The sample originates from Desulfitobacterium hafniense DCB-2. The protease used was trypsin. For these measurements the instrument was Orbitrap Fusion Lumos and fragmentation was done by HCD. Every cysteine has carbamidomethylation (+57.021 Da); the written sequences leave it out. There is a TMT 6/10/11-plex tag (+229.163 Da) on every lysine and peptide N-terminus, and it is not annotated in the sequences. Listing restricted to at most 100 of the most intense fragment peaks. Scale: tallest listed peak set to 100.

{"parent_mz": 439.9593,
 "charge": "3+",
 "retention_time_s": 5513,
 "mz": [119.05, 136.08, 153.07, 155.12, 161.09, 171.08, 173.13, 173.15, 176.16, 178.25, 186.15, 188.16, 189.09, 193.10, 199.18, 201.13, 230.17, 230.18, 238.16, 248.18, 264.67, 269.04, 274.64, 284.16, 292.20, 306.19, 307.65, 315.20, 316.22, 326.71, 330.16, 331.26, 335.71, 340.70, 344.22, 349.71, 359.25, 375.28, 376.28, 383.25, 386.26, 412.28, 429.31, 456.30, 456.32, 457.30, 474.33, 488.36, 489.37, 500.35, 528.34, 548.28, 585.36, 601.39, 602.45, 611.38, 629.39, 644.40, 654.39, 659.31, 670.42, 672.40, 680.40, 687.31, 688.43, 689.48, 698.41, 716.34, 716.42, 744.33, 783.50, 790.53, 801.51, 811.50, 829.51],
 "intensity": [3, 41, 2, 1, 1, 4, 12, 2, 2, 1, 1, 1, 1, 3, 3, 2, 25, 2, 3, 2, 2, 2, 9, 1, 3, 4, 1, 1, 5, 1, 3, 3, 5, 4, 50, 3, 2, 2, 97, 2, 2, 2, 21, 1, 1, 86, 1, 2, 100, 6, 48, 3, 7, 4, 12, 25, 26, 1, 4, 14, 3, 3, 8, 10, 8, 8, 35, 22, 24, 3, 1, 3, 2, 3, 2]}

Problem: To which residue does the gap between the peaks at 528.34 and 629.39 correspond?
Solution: Difference 101.05, in line with threonine (T) (residue mass 101.05).

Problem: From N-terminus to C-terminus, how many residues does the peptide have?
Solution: Residues: 8.

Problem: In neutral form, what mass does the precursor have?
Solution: Neutral mass: 1316.856 Da; formula: (m/z − 1.00728) × 3.

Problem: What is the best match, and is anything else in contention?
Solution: NLATSLLK - 99%

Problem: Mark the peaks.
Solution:
- internal TS-CO, 161.09
- internal TS-H2O, 171.08
- internal SL-CO, 173.13
- internal TS, 189.09
- internal SL, 201.13
- whole tag, 230.17
- a1, 316.22
- b1, 344.22
- y1-NH3, 359.25
- y1, 376.28
- a2, 429.31
- b2, 457.30
- y2, 489.37
- a3, 500.35
- b3, 528.34
- a4, 601.39
- y3, 602.45
- b4-H2O, 611.38
- b4, 629.39
- a5, 688.43
- y4, 689.48
- b5-H2O, 698.41
- b5, 716.42
- y5, 790.53
- a6, 801.51
- b6-H2O, 811.50
- b6, 829.51

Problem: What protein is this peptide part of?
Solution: Large ribosomal subunit protein bL17 (rplQ, B8G1Z5), residues 19 to 26.

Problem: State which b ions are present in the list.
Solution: b1, b2, b3, b4, b5 and b6.